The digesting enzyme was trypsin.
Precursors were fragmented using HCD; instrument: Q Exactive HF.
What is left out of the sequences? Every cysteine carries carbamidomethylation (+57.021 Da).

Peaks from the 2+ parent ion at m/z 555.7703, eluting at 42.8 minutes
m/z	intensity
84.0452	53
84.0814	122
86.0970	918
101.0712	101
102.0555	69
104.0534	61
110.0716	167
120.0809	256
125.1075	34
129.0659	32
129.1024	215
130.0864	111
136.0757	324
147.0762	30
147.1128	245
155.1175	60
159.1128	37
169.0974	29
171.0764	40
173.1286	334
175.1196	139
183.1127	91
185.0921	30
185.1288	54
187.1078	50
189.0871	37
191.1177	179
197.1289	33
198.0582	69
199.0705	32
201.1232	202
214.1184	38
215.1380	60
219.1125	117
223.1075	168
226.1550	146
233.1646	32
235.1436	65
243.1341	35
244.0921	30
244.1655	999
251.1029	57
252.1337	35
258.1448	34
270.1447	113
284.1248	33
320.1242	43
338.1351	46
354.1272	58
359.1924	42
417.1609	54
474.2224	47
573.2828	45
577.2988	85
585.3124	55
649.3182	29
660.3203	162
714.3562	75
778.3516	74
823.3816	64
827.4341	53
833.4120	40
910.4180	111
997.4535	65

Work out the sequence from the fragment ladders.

Precursor: m/z 555.7703; charge: 2+; neutral mass: 1109.526 Da.

The y series is read from the C-terminus and starts from water plus a proton (19.018):
y1 147.1128: +128.0950 = K
y2 244.1655: +97.0527 = P
y3 359.1924: +115.0269 = D
y4 474.2224: +115.0300 = D
y5 573.2828: +99.0604 = V
y6 660.3203: +87.0375 = S
y7 823.3816: +163.0613 = Y
y8 910.4180: +87.0364 = S
y9 997.4535: +87.0355 = S
Intact peptide (MH+) less the final y ion: 113.08 = L/I

Answer: the peptide is LSSYSVDDPK, with calculated mass 1109.524 Da. Note that the steps do not separate L from I.

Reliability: confident
Fragment ions: 84.0814 immonium K-NH3, 86.0970 immonium L/I, 129.1024 y1-H2O, 130.0864 y1-NH3, 136.0757 immonium Y, 147.1128 y1, 159.1128 int. SV-CO, 169.0974 int. SV-H2O, 173.1286 a2, 183.1127 b2-H2O, 187.1078 int. SV, 201.1232 b2, 223.1075 int. SY-CO, 226.1550 y2-H2O, 244.1655 y2, 251.1029 int. SY, 270.1447 b3-H2O, 320.1242 int. SSY-H2O, 338.1351 int. SSY, 359.1924 y3, 417.1609 int. SVDD, 474.2224 y4, 573.2828 y5, 660.3203 y6, 823.3816 y7, 910.4180 y8, 997.4535 y9